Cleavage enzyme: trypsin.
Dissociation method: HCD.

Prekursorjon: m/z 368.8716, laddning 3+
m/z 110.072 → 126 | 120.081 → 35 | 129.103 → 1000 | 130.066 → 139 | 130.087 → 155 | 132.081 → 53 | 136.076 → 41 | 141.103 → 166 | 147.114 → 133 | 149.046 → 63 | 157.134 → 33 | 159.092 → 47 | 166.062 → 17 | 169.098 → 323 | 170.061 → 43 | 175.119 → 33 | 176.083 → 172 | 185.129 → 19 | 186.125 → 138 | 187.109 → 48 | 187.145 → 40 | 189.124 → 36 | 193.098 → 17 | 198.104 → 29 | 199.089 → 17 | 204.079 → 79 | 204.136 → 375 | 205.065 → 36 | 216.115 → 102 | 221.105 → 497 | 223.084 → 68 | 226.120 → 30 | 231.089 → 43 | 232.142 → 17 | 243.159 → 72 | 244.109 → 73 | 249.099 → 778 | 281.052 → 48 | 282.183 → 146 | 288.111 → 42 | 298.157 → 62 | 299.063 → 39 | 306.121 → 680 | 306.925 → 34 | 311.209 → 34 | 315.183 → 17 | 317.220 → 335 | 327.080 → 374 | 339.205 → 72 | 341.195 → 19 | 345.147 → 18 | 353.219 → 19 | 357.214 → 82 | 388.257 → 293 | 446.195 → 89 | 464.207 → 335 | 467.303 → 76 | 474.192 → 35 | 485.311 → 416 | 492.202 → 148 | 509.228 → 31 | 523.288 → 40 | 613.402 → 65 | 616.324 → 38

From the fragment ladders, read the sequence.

The neutral mass calculated from the precursor m/z 368.8716 and charge 3+ is 1103.593 Da.

y ladder from the C-terminus, baseline water + proton = 19.018:
y1 147.114: +128.096 = K
y2 204.136: +57.022 = G
y3 317.220: +113.084 = L/I
y4 388.257: +71.037 = A
y5 485.311: +97.054 = P
y6 613.402: +128.091 = K
Subtracting the last y ion from MH+: 491.20 = a stretch that the mass alone does not identify

b series read N-terminus first; origin at a proton (1.007):
b2 249.099: +248.092 = perhaps M(+15.99) + T (order unknown)
b3 306.121: +57.022 = G
b4 492.202: +186.081 = W

Together the steps give (248.092 Da)GWKPALGK, with each open stretch written as its mass. L stands for leucine or isoleucine, which have the same mass.

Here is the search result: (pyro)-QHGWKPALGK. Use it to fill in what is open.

(pyro)-QH weighs 248.091, for the gap of 248.092.
Peptide mass: 1103.588 Da (calculated).

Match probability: 99%
Assigned peaks: 110.072 (H immonium) | 129.103 (y1-H2O) | 130.087 (y1-NH3) | 141.103 (int. PA-CO) | 147.114 (y1) | 157.134 (int. AL-CO) | 159.092 (W immonium) | 169.098 (int. PA) | 185.129 (int. AL) | 186.125 (y2-H2O) | 187.109 (y2-NH3) | 204.136 (y2) | 216.115 (int. GW-CO) | 221.105 (a2) | 231.089 (b2-H2O) | 243.159 (y5++) | 244.109 (int. GW) | 249.099 (b2) | 282.183 (int. PAL) | 288.111 (b3-H2O) | 306.121 (b3) | 315.183 (int. WK) | 317.220 (y3) | 339.205 (int. PALG) | 388.257 (y4) | 464.207 (a4) | 474.192 (b4-H2O) | 485.311 (y5) | 492.202 (b4) | 613.402 (y6)